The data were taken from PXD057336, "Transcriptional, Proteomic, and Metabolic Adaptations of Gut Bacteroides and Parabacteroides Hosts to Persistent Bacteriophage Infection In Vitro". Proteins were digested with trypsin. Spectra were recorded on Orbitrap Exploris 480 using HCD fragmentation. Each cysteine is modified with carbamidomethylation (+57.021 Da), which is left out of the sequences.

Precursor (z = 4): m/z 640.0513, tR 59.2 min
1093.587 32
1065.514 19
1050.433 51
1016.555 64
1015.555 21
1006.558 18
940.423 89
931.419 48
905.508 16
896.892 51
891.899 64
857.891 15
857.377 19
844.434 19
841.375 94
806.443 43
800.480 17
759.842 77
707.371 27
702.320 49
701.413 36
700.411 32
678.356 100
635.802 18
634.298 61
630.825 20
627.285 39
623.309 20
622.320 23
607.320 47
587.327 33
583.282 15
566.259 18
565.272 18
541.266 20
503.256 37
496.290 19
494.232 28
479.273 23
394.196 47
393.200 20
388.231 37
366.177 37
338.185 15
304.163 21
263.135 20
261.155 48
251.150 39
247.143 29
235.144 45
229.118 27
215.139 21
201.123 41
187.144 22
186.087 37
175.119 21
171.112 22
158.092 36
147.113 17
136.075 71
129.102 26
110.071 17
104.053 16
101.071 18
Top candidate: LHDIQAPTYDCNREPIMDVNR [0.99]
Modifications: only the fixed ones
Explained intensity: 54%
Annotated peaks:
1093.587 32 none
1065.514 19 none
1050.433 51 none
1016.555 64 none
1015.555 21 none
1006.558 18 none
940.423 89 y(15)++
931.419 48 y(15)-H2O++
905.508 16 none
896.892 51 none
891.899 64 y(14)++
857.891 15 none
857.377 19 b(14)++
844.434 19 y(7)
841.375 94 y(13)++
806.443 43 none
800.480 17 none
759.842 77 y(12)++
707.371 27 none
702.320 49 none
701.413 36 none
700.411 32 none
678.356 100 b(6)
635.802 18 prec-NH3++++
634.298 61 y(5)
630.825 20 none
627.285 39 y(15)+++
623.309 20 none
622.320 23 y(10)++
607.320 47 b(5)
587.327 33 none
583.282 15 none
566.259 18 none
565.272 18 none
541.266 20 none
503.256 37 y(4)
496.290 19 int(REPI)
494.232 28 int(HDIQ)
479.273 23 none
394.196 47 none
393.200 20 none
388.231 37 y(3)
366.177 37 b(3)
338.185 15 a(3)
304.163 21 b(5)++
263.135 20 none
261.155 48 none
251.150 39 b(2)
247.143 29 none
235.144 45 none
229.118 27 int(DI)
215.139 21 none
201.123 41 int(DI-CO)
187.144 22 none
186.087 37 none
175.119 21 y(1)
171.112 22 none
158.092 36 y(1)-NH3
147.113 17 none
136.075 71 imm(Y)
129.102 26 none
110.071 17 imm(H)
104.053 16 imm(M)
101.071 18 imm(Q)